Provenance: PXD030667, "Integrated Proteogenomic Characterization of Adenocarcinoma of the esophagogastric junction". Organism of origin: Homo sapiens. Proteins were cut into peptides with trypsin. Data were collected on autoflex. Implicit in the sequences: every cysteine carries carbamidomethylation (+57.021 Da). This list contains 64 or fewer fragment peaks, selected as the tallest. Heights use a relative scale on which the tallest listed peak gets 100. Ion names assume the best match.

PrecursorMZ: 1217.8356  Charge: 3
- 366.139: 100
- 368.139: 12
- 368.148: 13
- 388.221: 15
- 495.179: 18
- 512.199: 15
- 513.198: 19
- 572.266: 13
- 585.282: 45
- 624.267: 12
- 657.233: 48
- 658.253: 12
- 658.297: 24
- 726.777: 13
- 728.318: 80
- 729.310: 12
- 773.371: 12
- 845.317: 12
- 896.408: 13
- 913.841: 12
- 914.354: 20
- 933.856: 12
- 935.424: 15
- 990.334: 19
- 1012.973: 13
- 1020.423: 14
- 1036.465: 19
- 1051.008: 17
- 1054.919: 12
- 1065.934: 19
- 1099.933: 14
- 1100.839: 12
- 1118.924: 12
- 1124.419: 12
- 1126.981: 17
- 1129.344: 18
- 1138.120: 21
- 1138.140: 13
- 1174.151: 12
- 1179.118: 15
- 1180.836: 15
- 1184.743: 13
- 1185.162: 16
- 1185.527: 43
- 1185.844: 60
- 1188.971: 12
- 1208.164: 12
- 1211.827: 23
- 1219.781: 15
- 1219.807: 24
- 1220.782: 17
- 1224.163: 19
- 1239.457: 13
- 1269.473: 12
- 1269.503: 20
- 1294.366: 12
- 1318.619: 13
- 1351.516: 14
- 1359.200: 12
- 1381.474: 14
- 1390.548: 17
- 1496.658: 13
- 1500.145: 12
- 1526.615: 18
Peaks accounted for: y5 at 585.282, y19++ at 1054.919, y21++ at 1118.924, b6 at 658.297, y6-NH3++ at 368.139, parent-H3PO4+++ at 1185.162, parent-H2O+++ at 1211.827
Match: LQTAEDNTQDEVAGAPADHHGPSDEEQGS(ph)PPEDK
Estimated confidence: 0.40
Other contenders: LQTAEDNTQDEVAGAPADHHGPS(ph)DEEQGSPPEDK 0.05
Positional isomers that this scan does not fully resolve.